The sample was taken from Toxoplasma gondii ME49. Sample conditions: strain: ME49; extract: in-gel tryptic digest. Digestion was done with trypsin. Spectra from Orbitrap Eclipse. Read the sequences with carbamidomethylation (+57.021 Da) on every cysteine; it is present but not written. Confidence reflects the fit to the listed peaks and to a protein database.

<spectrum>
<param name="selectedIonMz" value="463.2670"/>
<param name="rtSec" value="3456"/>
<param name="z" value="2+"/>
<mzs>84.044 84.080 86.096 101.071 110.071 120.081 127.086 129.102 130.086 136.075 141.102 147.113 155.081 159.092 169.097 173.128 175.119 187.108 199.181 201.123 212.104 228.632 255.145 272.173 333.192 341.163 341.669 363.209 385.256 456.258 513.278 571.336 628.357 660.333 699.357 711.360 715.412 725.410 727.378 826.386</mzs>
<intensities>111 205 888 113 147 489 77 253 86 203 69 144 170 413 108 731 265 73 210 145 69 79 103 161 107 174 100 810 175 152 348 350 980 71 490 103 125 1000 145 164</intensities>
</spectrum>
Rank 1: TVPGWLPR, 99%
Modified residues: none | Formula: C44H68N12O10 | Calculated mass: 924.5181 Da | Precursor error: +1.4 ppm | Backbone bonds with an ion: 6 of 7 | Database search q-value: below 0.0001 | From protein: RNA recognition motif-containing protein (TGME49_205180, A0A125YJ39) | Position in protein: 177-184 | Measured neutral mass: 924.519 Da
Peak annotations:
mz,ion
86.10,immonium L/I
127.09,PG-CO internal
155.08,PG internal
159.09,immonium W
173.13,a_2
175.12,y_1
201.12,b_2
255.15,y_2-NH3
272.17,y_2
341.16,PGW internal
363.21,y_6++
385.26,y_3
571.34,y_4
628.36,y_5
725.41,y_6